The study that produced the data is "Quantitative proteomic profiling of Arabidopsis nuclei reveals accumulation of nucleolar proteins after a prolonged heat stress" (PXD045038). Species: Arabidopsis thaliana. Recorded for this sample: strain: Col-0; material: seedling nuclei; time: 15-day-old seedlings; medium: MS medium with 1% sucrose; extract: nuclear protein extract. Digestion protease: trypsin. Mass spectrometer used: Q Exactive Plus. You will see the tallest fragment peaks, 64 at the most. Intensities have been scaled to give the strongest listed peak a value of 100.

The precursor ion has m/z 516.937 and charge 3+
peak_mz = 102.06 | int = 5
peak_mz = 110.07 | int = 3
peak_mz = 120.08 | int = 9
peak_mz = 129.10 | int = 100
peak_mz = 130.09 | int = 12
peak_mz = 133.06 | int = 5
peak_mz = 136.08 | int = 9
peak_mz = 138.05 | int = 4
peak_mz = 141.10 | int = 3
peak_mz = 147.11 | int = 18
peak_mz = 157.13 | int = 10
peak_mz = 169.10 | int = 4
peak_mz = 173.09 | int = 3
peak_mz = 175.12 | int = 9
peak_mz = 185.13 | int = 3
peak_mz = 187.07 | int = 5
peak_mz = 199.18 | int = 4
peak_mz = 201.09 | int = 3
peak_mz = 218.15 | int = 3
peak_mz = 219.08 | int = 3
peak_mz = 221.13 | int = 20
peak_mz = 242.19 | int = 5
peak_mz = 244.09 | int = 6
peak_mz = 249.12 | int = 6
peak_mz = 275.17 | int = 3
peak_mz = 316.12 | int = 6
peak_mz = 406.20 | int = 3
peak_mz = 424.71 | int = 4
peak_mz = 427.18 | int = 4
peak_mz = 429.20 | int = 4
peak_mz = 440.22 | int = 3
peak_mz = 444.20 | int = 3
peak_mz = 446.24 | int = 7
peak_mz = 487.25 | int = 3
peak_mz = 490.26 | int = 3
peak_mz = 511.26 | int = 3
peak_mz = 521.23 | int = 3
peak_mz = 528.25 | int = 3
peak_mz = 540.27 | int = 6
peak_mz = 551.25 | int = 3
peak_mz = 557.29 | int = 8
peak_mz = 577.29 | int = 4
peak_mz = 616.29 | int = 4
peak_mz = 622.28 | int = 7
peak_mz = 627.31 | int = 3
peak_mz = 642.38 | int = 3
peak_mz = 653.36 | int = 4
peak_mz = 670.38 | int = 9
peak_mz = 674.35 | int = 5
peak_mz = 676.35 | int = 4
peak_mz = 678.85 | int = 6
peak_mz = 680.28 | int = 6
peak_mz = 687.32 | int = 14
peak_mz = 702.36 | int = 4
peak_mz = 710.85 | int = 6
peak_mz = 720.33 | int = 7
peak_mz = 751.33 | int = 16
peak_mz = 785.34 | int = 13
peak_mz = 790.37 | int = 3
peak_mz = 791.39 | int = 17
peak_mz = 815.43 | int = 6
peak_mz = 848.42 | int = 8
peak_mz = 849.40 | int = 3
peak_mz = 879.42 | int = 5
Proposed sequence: KGEELLKAEEM[Oxidation]GAK, probability 0.99
PTMs: oxidation on M11 | Formula: C65H113N17O24S | Intensity explained: 51% | Cleavages seen: 10 of 13 | Species: Arabidopsis thaliana | Measured neutral mass: 1547.789 Da | Order not fixed by the main ion series: G2-E4, E10-M11
Annotated peaks: 102.06 E immonium; 129.10 y1-H2O; 130.09 y1-NH3; 147.11 y1; 169.10 b2-NH3; 218.15 y2; 275.17 y3; 427.18 b4-NH3; 429.20 int(GEEL); 440.22 y8++; 444.20 b4; 487.25 y5-CH4SO; 511.26 parent-NH3+++; 540.27 b5-NH3; 551.25 y5; 557.29 b5; 616.29 y6-CH4SO; 642.38 a6; 653.36 b6-NH3; 670.38 b6; 678.85 y13-CH4SO++; 680.28 y6; 710.85 y13++; 751.33 y7; 879.42 y8